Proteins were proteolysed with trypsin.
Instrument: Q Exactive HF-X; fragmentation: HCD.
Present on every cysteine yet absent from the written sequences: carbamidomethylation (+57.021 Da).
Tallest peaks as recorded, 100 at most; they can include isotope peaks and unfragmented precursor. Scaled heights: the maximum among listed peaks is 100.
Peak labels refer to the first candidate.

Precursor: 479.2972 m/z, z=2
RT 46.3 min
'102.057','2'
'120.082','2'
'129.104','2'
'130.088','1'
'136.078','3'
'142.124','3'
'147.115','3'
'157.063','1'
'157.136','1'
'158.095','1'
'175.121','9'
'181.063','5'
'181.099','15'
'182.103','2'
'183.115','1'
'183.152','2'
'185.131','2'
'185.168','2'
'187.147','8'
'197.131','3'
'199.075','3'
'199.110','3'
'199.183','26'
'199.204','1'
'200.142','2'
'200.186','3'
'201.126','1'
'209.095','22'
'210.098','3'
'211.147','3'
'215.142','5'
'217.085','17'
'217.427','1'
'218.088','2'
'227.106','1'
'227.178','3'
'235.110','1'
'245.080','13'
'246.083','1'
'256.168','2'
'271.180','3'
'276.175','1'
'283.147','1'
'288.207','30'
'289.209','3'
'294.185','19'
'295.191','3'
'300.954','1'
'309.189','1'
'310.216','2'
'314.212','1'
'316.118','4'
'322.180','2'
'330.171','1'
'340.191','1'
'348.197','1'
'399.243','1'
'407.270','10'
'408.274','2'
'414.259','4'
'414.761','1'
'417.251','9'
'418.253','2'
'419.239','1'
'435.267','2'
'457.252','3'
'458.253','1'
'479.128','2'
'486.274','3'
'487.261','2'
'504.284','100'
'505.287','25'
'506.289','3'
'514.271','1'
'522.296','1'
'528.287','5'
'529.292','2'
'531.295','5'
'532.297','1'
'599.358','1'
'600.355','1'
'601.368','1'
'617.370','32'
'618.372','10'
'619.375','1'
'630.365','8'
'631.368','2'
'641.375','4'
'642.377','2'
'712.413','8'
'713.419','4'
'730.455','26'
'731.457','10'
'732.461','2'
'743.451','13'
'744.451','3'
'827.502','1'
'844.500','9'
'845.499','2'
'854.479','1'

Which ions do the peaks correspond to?
y2 (288.21), y6 (743.45), y3 (417.25), y1 (175.12), y7 (844.50), y5 (630.37), a2 (187.15), y4 (531.30), b2 (215.14), y2-NH3 (271.18), b2-H2O (197.13), y6 isotope (744.45), y2 isotope (289.21), b3-H2O (310.22), y7 isotope (845.50), y5 isotope (631.37), y3 isotope (418.25), imm E (102.06), y1-NH3 (158.10), y3-H2O (399.24), y4 isotope (532.30), int. TLV (314.21), y4-NH3 (514.27)

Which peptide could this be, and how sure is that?
ITLVNELR
Probability: 99%
Not ruled out: nothing close
Further peaks fit a co-eluting peptide: DEALAYFK (2+, m/z 478.75): y1 (147.12), b2 (245.08), y2 (294.19), b3 (316.12), y3 (457.25), y4 (528.29), y5 (641.38), y6 (712.41)